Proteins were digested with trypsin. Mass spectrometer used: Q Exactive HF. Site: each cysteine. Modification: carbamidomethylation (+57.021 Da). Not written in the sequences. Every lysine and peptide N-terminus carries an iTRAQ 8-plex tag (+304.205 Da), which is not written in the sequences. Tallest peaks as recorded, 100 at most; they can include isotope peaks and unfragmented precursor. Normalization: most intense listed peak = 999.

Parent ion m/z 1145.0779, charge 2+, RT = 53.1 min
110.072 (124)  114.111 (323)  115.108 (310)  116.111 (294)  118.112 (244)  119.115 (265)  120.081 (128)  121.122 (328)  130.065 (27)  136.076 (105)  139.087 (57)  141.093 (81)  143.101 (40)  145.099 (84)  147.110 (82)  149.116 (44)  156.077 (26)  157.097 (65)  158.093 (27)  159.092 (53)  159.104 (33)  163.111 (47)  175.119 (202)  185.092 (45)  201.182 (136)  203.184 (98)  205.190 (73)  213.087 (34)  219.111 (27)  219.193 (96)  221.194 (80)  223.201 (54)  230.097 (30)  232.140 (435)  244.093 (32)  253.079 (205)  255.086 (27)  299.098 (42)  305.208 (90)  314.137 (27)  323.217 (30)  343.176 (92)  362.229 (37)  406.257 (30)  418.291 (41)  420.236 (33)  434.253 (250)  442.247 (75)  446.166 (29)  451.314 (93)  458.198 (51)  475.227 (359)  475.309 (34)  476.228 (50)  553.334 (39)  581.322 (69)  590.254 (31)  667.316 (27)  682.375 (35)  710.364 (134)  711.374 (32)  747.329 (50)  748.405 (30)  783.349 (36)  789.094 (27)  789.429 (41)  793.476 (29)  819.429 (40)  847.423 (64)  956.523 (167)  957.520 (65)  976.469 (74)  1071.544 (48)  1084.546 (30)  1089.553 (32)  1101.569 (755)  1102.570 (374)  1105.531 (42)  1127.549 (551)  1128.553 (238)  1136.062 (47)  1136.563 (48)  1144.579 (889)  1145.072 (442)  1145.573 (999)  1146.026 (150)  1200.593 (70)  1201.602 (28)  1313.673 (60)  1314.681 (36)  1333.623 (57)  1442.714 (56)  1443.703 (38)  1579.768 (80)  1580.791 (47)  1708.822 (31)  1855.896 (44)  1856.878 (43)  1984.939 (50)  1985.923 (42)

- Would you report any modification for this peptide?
  Negative.

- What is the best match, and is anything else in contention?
  EFEHEIEDYSFATLVR [0.99]

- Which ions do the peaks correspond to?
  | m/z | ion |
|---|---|
| 175.119 | y1+ |
| 956.523 | y8+ |
| 1071.544 | y9+ |
| 1200.593 | y10+ |
| 1313.673 | y11+ |
| 1442.714 | y12+ |
| 1579.768 | y13+ |
| 1708.822 | y14+ |
| 1855.896 | y15+ |
| 434.253 | b1+ |
| 581.322 | b2+ |
| 710.364 | b3+ |
| 847.423 | b4+ |
| 976.469 | b5+ |
| 1089.553 | b6+ |
| 1333.623 | b8+ |
| 667.316 | b8++ |
| 158.093 | y1-NH3+ |
| 783.349 | b10-H2O++ |
| 406.257 | a1+ |
| 553.334 | a2+ |
| 682.375 | a3+ |
| 819.429 | a4+ |
| 1136.062 | precursor-H2O++ |
| 1145.072 | precursor++ |
| 110.072 | imm. H |
| 136.076 | imm. Y |
| 114.111 | reporter |
| 115.108 | reporter |
| 116.111 | reporter |
| 118.112 | reporter |
| 119.115 | reporter |
| 121.122 | reporter |
| 957.520 | y8+ isotope |
| 1136.563 | precursor-H2O++ isotope |
| 1145.573 | precursor++ isotope |
| 1201.602 | y10+ isotope |
| 1314.681 | y11+ isotope |

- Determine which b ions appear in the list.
  b1, b2, b3, b4, b5, b6 and b8.

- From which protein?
  Polysaccharide biosynthesis domain-containing protein (C7M84_014016, A0A423SUJ7), residues 87 to 102.

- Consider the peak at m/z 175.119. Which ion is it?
  The peak at m/z 175.119 is y1+: the last residue (R), charge 1+.

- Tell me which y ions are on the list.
  y1, y8, y9, y10, y11, y12, y13, y14 and y15.